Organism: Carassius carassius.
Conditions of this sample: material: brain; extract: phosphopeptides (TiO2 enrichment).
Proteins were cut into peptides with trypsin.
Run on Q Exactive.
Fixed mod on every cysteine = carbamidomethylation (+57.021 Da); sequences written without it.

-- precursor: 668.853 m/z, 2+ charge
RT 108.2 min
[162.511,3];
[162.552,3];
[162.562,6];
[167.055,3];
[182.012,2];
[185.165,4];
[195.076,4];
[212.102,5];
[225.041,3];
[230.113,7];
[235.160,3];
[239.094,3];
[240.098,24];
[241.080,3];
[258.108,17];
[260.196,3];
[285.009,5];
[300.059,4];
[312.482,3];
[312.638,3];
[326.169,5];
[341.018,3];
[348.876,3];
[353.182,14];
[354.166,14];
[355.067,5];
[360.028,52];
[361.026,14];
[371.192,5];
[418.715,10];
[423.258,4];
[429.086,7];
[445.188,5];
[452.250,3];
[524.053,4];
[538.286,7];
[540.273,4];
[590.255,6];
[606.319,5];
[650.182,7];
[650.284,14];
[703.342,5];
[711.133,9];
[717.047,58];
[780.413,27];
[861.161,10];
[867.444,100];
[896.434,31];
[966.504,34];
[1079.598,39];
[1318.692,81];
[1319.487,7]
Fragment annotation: y(2)+ 260.196 | y(3)+ 423.258 | y(4)+ 538.286 | y(6)+ 780.413 | y(7)+ 867.444 | y(8)+ 966.504 | y(9)+ 1079.598 | b(2)+ 258.108 | b(3)+ 371.192 | b(2)-H2O+ 240.098 | b(2)-NH3+ 241.080 | b(3)-H2O+ 353.182 | b(3)-NH3+ 354.166 | b(4)-H2O+ 452.250 | b(8)-H2O+ 896.434 | a(2)+ 230.113
Proposed peptides:
- QEIVSLEDYIK (firm, 99%)
Molecular formula: C60H97N13O21
Theoretical neutral mass: 1335.6922 Da
Bond coverage: 7 of 10
Precursor neutral mass: 1335.691 Da